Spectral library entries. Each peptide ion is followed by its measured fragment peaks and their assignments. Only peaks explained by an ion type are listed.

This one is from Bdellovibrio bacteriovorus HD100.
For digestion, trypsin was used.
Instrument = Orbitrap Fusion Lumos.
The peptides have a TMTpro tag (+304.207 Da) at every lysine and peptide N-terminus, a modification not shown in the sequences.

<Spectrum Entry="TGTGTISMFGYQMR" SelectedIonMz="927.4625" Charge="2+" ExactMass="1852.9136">
<mzs>289.1327 305.2133 306.1569 349.1501 378.2649 406.2609 417.1897 434.2186 463.2817 536.3326 564.3287 597.2767 621.3502 637.2686 654.3008 694.4047 722.3999 784.3414 801.3691 807.4890 835.4840 904.5015 918.4563 922.5139 932.4054 1019.4418 1035.5403 1053.5630 1132.5311 1200.6217 1233.5671 1257.6486 1290.5918 1391.6464 1420.7041 1448.6625 1548.7699</mzs>
<intensities>98 260 99 95 138 706 100 82 133 112 253 104 170 76 257 94 500 101 280 64 333 262 585 323 278 557 108 341 339 234 170 246 517 233 136 1000 135</intensities>
<assignment>"y2-NH3" "whole tag" "y2" "int(GYQ)" "a1" "b1" "y3-NH3" "y3" "b2" "a3" "b3" "y4" "b4" "y5-NH3" "y5" "a5" "b5" "y6-NH3" "y6" "a6" "b6" "b7-H2O" "parent-H2O²⁺" "b7" "y7" "y8" "b8-H2O" "b8" "y9" "b9" "y10" "b10" "y11" "y12" "b11" "y13" "b12"</assignment>
</Spectrum>
Match confidence: 99%

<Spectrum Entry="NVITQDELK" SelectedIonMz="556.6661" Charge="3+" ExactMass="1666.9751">
<mzs>227.0661 230.1138 244.0932 245.0762 305.2141 345.1406 355.1258 373.1365 419.2579 451.3199 459.7642 474.1862 490.3312 518.3258 564.4040 603.4153 614.3817 631.4100 675.4360 693.4457 714.4489 732.4590 808.4745 842.5026 860.5170 919.5069 936.5283 958.5101 975.5416 1104.5897</mzs>
<intensities>37 83 55 45 81 135 33 31 441 897 55 18 173 1000 383 71 26 582 54 126 86 184 162 18 23 38 17 28 56 35</intensities>
<assignment>"int(DE-H2O)" "int(TQ)" "int(QD)" "int(DE)" "whole tag" "int(TQD)" "int(QDE-H2O)" "int(QDE)" "b1" "y1" "y5-H2O²⁺" "int(TQDE)" "a2" "b2" "y2" "a3" "b3-NH3" "b3" "y3-H2O" "y3" "b4-H2O" "b4" "y4" "b5-H2O" "b5" "y5-NH3" "y5" "b6-NH3" "b6" "b7"</assignment>
</Spectrum>
Match confidence: 99%

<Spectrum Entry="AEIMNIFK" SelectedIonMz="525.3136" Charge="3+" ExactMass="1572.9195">
<mzs>120.0805 246.0902 299.6982 305.2141 348.2545 376.2504 451.3192 477.2972 505.2938 590.3815 598.3876 600.3674 618.3775 711.4691 749.4164 825.5177 835.4641 863.4602</mzs>
<intensities>152 94 41 91 34 139 794 52 794 162 924 62 1000 57 409 58 72 357</intensities>
<assignment>"Imm-F" "int(MN)" "y2²⁺" "whole tag" "a1" "b1" "y1" "a2" "b2" "a3" "y2" "b3-H2O" "b3" "y3" "b4" "y4" "a5" "b5"</assignment>
</Spectrum>
Match confidence: 99%